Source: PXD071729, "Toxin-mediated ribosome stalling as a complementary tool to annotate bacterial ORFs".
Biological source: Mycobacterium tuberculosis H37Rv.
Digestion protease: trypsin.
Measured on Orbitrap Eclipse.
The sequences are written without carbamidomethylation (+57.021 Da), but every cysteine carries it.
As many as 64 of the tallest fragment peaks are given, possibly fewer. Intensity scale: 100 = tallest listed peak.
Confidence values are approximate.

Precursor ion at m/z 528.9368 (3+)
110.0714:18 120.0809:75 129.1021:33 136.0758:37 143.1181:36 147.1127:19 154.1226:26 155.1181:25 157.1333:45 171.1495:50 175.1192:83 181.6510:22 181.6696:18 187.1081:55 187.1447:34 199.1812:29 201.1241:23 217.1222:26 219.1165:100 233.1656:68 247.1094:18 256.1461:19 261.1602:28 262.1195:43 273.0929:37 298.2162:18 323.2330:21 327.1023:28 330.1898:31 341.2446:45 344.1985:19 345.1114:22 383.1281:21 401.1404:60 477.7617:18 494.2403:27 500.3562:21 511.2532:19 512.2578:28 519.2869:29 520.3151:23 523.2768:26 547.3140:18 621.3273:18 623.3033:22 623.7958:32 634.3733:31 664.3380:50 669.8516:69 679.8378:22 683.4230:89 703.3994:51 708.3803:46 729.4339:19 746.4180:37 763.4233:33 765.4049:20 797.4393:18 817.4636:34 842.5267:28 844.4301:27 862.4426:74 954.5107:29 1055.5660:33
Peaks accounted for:
175.1192 y1
519.2869 y5
746.4180 y7
817.4636 y8
954.5107 y9
477.7617 y9(2+)
1055.5660 y10
621.3273 y11(2+)
669.8516 y12(2+)
247.1094 b2
344.1985 y3-17
219.1165 a2
110.0714 H immonium
Best hit: M[Oxidation]VPWTHANIASSVR - 99%
Formula: C69H109N21O20S
Precursor error: +0.5 ppm
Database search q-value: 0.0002
Organism: Mycobacterium tuberculosis
Residues the ladder does not order: M1-V2, N8-I9, A10-V13